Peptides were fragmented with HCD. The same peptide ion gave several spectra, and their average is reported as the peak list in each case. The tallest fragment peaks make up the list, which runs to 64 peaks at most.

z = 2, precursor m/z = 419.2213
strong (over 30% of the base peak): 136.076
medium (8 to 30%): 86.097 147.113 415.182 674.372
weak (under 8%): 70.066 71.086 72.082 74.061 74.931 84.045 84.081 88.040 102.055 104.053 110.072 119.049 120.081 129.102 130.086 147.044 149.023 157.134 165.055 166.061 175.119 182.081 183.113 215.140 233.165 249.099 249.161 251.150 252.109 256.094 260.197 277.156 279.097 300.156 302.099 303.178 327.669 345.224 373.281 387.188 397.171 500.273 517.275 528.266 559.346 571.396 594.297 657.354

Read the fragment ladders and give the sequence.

The precursor at m/z 419.2213 with charge 2+ has a neutral mass of 836.428 Da.

With water plus a proton (19.018) as the starting point, the y ladder from the C-terminus reads:
y1 147.113: +128.095 = K
y2 260.197: +113.084 = L/I
y3 373.281: +113.084 = L/I
y? 559.346: +186.065 = perhaps W, or A + D, or E + G (order unknown)
y? 674.372: +115.026 = a gap consistent with D
Between the last y ion and the whole peptide (MH+): 163.06 = Y

So far the sequence reads Y[115.026][186.065]LLK, with masses in place of the unread parts. Mass does not tell L from I, so L stands for either.

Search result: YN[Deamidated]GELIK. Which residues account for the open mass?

N[Deamidated] accounts for the 115.026 gap (calc. 115.027).
GE accounts for the 186.065 gap (calc. 186.064).
Calculated mass 836.428 Da; observed 836.428 Da.

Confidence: confident
Peak labels: E-H2O immonium 84.045 | K-NH3 immonium 84.081 | L/I immonium 86.097 | E immonium 102.055 | y(1)-H2O 129.102 | y(1)-NH3 130.086 | Y immonium 136.076 | y(1) 147.113 | y(2) 260.197 | b(2) 279.097 | int. GEL 300.156 | int. N[Deamidated]GE 302.099 | y(3) 373.281 | int. N[Deamidated]GEL 415.182 | y(5) 559.346 | y(6) 674.372